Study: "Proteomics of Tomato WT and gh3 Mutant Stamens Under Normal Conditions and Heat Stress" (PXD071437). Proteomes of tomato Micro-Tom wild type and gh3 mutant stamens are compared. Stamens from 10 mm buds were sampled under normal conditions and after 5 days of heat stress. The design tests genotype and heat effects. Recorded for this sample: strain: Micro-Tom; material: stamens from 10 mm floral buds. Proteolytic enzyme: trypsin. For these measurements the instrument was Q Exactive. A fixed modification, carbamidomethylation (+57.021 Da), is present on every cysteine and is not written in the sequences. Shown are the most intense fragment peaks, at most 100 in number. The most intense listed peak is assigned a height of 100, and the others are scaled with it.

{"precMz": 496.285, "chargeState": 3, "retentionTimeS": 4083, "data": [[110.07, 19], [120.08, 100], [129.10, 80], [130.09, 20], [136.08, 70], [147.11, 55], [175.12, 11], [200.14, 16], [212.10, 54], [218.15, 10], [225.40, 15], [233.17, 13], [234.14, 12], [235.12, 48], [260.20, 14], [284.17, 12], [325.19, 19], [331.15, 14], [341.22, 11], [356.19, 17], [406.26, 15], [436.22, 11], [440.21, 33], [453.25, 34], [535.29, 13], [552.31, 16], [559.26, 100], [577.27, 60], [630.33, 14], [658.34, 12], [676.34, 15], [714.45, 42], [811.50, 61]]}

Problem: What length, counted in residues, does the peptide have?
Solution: 13 residues long.

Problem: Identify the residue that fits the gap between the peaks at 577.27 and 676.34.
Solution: A difference of 99.07 is observed; it matches valine (V), residue mass 99.07.

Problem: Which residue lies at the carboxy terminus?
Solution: K = lysine.

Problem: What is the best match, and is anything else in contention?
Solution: HPNIDVPNLQVIK (confidence 99%)

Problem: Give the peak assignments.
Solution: {"imm H": 110.07, "y(1)-H2O": 129.10, "y(1)-NH3": 130.09, "y(1)": 147.11, "internal-PN": 212.10, "b(2)": 235.12, "y(2)": 260.20, "internal-PNI": 325.19, "b(3)-H2O": 331.15, "internal-LQV": 341.22, "internal-NLQ": 356.19, "y(7)²⁺": 406.26, "internal-PNID": 440.21, "internal-PNLQ": 453.25, "internal-PNLQV": 552.31, "b(5)-H2O": 559.26, "b(5)": 577.27, "b(6)": 676.34, "y(6)": 714.45, "y(7)": 811.50}

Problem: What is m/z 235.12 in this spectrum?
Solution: The signal at m/z 235.12 is annotated b(2): the first 2 residues (HP), charge 1+.

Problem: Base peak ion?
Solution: The annotation at m/z 559.26 is b(5)-H2O, which stands for the first 5 residues (HPNID), charge 1+ after loss of water.

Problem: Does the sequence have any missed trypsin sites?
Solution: No missed sites.

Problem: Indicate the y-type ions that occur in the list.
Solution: y1, y2, y6 and y7.